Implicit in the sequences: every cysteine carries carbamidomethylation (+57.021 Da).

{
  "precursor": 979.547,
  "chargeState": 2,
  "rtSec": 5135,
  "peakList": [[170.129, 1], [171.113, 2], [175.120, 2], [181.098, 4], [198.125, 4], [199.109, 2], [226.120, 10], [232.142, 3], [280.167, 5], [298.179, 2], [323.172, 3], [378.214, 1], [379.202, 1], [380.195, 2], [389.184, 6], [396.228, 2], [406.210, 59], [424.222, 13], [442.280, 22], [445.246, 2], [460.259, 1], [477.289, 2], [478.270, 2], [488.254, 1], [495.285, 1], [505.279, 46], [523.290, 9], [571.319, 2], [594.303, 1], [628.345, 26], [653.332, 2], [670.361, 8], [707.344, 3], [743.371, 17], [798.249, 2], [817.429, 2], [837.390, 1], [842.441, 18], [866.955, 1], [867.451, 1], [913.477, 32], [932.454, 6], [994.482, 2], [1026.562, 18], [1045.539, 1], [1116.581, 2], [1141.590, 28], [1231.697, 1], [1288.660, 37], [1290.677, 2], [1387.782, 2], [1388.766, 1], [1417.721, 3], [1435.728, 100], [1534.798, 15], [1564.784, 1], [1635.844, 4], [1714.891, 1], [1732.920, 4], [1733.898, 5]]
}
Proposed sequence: no reliable match
Precursor neutral mass: 1957.079 Da

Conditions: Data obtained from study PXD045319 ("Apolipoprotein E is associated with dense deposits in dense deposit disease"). Sample: Homo sapiens. Recorded for this sample: material: laser-microdissected glomeruli (FFPE kidney biopsy); clinical group: C3 glomerulonephritis. Cleavage enzyme: trypsin.